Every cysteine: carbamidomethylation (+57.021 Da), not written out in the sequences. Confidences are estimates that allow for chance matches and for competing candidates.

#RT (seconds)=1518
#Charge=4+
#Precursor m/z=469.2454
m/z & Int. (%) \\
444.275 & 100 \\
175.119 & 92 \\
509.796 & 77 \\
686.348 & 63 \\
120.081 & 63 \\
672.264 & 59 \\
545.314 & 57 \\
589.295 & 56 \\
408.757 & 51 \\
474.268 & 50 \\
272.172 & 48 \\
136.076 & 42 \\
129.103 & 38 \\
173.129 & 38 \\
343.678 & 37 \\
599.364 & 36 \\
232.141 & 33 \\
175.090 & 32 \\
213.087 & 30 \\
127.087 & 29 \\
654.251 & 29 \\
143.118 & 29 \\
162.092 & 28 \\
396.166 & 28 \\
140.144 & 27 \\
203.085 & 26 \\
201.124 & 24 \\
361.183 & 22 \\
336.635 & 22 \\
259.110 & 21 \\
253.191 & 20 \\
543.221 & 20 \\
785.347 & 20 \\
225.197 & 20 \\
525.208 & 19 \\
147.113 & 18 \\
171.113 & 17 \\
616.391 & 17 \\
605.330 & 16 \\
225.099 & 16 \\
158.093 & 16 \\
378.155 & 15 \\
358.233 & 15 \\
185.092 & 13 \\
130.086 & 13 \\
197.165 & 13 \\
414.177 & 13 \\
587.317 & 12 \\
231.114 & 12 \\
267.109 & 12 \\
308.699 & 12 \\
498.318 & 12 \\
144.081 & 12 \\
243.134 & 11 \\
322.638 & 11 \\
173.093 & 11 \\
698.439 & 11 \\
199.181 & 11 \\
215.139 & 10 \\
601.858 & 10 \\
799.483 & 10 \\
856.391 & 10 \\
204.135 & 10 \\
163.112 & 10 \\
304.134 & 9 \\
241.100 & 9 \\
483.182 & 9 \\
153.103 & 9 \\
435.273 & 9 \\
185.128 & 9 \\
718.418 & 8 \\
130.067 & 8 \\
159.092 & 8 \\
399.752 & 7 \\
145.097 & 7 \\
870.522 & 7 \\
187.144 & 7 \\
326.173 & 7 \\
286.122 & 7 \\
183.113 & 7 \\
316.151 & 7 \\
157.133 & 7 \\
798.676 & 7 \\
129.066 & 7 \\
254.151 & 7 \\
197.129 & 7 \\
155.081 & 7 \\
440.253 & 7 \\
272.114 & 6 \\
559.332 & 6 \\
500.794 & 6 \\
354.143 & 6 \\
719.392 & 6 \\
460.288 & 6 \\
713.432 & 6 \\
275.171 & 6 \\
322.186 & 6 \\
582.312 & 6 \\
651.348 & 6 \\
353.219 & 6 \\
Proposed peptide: [+42.0106]-FSHEEIAMATVTALRR
Probability correct: 0.80
Explained peaks: imm(F) at 120.081, int(AT-CO) at 145.097, int(AT-H2O) at 155.081, int(IA-CO) at 157.133, y1-NH3 at 158.093, a1 at 162.092, int(AT) at 173.093, int(TV-CO) at 173.129, int(AM-CO) at 175.090, y1 at 175.119, int(TV-H2O) at 183.113, int(IA) at 185.128, int(TV) at 201.124, int(AM) at 203.085, int(EI-CO) at 215.139, int(SH) at 225.099, int(EI) at 243.134, b2-H2O at 259.110, int(HE) at 267.109, b4++ at 272.114, int(MAT-H2O) at 286.122, int(MAT) at 304.134, y5++ at 308.699, b5++ at 336.635, int(SHE) at 354.143, y6++ at 358.233, b3-H2O at 396.166, y7-H2O++ at 399.752, y7++ at 408.757, b3 at 414.177, y8-H2O++ at 435.273, y8++ at 444.275, int(SHEE) at 483.182, y4-NH3 at 498.318, y9-H2O++ at 500.794, y9++ at 509.796, b4-H2O at 525.208, b4 at 543.221, y10++ at 545.314, y5-NH3 at 599.364, y11++ at 601.858, y5 at 616.391, b5-H2O at 654.251, b5 at 672.264, y6-NH3 at 698.439, b6 at 785.347, y7-NH3 at 799.483, b7 at 856.391, y8-NH3 at 870.522

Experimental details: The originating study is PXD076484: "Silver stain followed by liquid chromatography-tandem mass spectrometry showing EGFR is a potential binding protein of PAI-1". The sample was prepared from Homo sapiens. Sample details: strain: Panc-1; material: pancreatic ductal adenocarcinoma cells; treatment: pull-down with bait Flag-PAI-1; extract: anti-Flag immunoprecipitate. The sample was digested using trypsin. The measurements used Q Exactive Plus as the mass spectrometer and HCD for fragmentation.